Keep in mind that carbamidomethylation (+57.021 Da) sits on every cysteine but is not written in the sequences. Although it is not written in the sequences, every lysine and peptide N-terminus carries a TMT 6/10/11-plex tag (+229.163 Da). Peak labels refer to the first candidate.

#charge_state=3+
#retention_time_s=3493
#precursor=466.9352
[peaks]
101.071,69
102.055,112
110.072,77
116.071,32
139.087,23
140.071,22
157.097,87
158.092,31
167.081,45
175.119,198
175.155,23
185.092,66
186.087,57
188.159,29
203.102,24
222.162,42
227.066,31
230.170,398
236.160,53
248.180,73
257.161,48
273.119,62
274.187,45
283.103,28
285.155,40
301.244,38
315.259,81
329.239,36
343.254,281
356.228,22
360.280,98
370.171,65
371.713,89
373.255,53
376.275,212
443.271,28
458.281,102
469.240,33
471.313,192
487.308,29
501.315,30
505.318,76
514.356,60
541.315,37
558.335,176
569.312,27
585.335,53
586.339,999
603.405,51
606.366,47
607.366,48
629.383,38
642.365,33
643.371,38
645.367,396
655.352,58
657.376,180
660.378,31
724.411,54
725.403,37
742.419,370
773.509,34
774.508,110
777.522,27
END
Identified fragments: b3 at 586.339; cleaved tag at 230.170; y6 at 645.367; y7 at 742.419; b1 at 343.254; y1 at 175.119; b2 at 471.313; b4 at 657.376; y5 at 558.335; y7²⁺ at 371.713; internal PS-CO at 157.097; a1 at 315.259; Q immonium at 101.071; internal PS at 185.092; internal PSGQ at 370.171; internal SGQ at 273.119; internal GQ at 186.087; y7-H2O at 724.411; y3 at 373.255; y2-NH3 at 257.161; internal PS-H2O at 167.081; y2 at 274.187; internal GQV at 285.155; a4 at 629.383; internal PSGQV at 469.240; y1-NH3 at 158.092; y4 at 501.315; b3-NH3 at 569.312; y3-NH3 at 356.228
Peptide call: LQDAPSGQVVR, probability 0.99
Modifications: only the fixed ones; Precursor mass error: +0.6 ppm; Matched intensity: 70%; Cleavages seen: 10 of 10; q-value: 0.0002; Order taken from the database: none

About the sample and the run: In terms of species, the sample is from Bos taurus. Recorded for this sample: material: serum. Proteins were proteolysed with trypsin. Measured on Q Exactive.